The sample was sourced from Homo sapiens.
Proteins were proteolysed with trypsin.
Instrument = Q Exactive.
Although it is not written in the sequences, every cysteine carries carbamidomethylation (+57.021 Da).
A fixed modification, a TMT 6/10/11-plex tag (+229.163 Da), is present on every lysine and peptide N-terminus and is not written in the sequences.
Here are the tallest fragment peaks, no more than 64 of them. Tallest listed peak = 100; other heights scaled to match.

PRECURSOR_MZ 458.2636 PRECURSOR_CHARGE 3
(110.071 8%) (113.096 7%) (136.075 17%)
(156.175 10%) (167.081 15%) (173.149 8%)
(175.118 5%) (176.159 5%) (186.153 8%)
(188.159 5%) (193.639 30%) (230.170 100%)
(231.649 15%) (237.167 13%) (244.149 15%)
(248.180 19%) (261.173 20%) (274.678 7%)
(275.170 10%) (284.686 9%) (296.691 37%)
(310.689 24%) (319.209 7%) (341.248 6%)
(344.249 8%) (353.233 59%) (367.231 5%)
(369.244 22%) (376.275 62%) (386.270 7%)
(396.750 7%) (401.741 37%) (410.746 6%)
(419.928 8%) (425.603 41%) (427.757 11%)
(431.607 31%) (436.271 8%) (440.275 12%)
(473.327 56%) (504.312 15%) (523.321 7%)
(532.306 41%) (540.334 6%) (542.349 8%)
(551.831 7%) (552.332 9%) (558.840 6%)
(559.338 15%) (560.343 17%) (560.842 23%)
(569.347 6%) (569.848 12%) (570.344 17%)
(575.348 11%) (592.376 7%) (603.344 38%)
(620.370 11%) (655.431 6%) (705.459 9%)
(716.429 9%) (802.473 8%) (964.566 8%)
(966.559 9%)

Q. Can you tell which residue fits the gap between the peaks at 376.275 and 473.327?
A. The difference is 97.052, which corresponds to proline (P), residue mass 97.053.

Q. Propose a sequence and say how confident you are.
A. RYALS[Phospho]PK
Match confidence: 0.99
Lower-ranked matches: none close

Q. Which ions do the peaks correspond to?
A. 376.275 is y1 | 473.327 is y2 | 237.167 is y2++ | 386.270 is b1 | 193.639 is b1++ | 275.170 is b2++ | 620.370 is b3 | 310.689 is b3++ | 367.231 is b4++ | 542.349 is y3-H3PO4 | 655.431 is y4-H3PO4 | 532.306 is b2-NH3 | 603.344 is b3-NH3 | 716.429 is b4-NH3 | 802.473 is b5-H3PO4 | 401.741 is b5-H3PO4++ | 592.376 is a3 | 425.603 is precursor-H3PO4+++ | 136.075 is imm(Y) | 230.170 is intact tag

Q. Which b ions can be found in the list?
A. b1, b2, b3 and b4.

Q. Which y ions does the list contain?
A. y1 and y2.

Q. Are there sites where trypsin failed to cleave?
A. 1; cleavage was missed after R1.

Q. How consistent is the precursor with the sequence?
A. The error is +0.6 ppm relative to the theoretical m/z of 458.2633.